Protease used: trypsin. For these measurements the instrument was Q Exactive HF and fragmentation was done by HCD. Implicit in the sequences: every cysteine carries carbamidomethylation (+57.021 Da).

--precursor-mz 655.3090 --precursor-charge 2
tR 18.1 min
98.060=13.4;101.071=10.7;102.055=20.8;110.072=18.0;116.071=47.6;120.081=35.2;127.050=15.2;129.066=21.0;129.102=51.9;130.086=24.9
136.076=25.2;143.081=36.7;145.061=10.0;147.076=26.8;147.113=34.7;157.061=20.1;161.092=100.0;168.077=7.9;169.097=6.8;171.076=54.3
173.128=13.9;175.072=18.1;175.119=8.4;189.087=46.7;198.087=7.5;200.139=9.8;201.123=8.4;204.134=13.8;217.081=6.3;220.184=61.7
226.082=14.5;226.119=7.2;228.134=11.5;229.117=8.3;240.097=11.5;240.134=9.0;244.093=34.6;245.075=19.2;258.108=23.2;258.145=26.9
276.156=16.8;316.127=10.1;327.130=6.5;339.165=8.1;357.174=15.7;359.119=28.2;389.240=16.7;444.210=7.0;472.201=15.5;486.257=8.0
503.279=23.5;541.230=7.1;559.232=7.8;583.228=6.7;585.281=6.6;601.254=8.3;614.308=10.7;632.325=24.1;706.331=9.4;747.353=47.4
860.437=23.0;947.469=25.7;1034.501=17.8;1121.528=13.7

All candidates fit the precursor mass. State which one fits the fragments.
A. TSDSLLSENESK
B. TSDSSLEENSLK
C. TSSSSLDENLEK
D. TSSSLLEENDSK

C.

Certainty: confident, 99%
Fragment assignments:
102.055 → imm. E
129.102 → y1-H2O
130.086 → y1-NH3
147.076 → internal-SS-CO
147.113 → y1
157.061 → internal-SS-H2O
161.092 → a2
171.076 → b2-H2O
173.128 → internal-SL-CO
175.072 → internal-SS
189.087 → b2
200.139 → internal-NL-CO
201.123 → internal-SL
217.081 → internal-DE-CO
226.082 → internal-EN-H2O
228.134 → internal-NL
229.117 → internal-LD
244.093 → internal-EN
245.075 → internal-DE
258.108 → b3-H2O
258.145 → y2-H2O
276.156 → y2
359.119 → internal-DEN
389.240 → y3
472.201 → internal-LDEN
486.257 → y4-NH3
503.279 → y4
632.325 → y5
747.353 → y6
860.437 → y7
947.469 → y8
1034.501 → y9
1121.528 → y10